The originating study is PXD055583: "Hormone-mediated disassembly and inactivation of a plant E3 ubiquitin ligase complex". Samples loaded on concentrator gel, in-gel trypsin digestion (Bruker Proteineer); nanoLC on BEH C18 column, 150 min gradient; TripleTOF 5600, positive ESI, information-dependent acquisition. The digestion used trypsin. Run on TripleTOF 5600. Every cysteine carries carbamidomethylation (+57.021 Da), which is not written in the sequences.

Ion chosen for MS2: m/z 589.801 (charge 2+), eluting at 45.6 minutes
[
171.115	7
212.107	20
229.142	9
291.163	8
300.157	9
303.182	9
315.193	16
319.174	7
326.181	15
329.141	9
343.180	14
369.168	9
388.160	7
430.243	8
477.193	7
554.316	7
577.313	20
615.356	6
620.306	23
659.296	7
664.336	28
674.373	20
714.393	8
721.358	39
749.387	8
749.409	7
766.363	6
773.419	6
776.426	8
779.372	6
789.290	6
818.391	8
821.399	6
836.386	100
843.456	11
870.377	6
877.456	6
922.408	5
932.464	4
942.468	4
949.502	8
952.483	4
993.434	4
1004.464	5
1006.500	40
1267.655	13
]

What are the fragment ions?
836.386 = b9, 1006.500 = y10, 721.358 = y7, 664.336 = y6, 212.107 = b3-H2O, 577.313 = y5, 326.181 = y3-NH3, 430.243 = y4, 818.391 = y8-H2O, 171.115 = internal GI, 1004.464 = b11, 932.464 = y9-NH3

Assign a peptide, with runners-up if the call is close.
  ATGIDGSFSPAR (99%)

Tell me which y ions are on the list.
y4, y5, y6, y7 and y10.

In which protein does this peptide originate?
Anaphase-promoting complex subunit 6 (APC6, B3DNN5), residues 335 to 346; number of other genes with the same peptide: 1.

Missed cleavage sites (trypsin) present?
No.